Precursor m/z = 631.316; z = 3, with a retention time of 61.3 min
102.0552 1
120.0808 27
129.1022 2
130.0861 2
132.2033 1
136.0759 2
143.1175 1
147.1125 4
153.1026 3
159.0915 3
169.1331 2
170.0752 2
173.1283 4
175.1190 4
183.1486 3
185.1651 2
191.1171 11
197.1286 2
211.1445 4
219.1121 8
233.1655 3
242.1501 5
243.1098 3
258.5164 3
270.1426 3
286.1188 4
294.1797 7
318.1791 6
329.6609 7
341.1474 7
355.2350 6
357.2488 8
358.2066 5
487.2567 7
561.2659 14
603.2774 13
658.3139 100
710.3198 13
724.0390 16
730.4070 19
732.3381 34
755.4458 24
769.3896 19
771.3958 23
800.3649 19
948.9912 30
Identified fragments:
147.1125  y1 +K
318.1791  y3 +NG
561.2659  y5 +DQ
658.3139  y6 +P
329.6609  y6++
771.3958  y7 +L
243.1098  b2 +NQ
732.3381  b6
129.1022  y1-H2O
130.0861  y1-NH3
183.1486  int(LP-CO)
211.1445  int(LP)
341.1474  int(PDQ)
102.0552  imm E
120.0808  imm F
159.0915  imm W
Shortlist:
#1 NQFGVWELFLPDQNGK | 0.90
Formula: C88H126N22O25
Calculated mass: 1890.9264 Da
Explained intensity: 50%
Cleavages seen: 7 of 15
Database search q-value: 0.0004
Precursor neutral mass: 1890.926 Da
Stretches of unproven order: N1-Q2, F3-W6, E7-F9, D12-Q13, N14-G15

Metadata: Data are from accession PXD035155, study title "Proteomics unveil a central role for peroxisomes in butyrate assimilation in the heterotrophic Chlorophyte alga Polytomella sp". Derived from Polytomella sp. SAG 198.80. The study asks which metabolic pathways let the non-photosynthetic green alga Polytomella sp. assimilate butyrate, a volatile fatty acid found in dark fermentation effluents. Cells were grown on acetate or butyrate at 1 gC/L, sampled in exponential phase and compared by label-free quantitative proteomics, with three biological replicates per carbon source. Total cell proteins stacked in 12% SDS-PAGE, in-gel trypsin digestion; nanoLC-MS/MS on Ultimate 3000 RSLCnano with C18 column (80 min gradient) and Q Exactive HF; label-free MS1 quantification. Protease: trypsin. MS used: Q Exactive HF.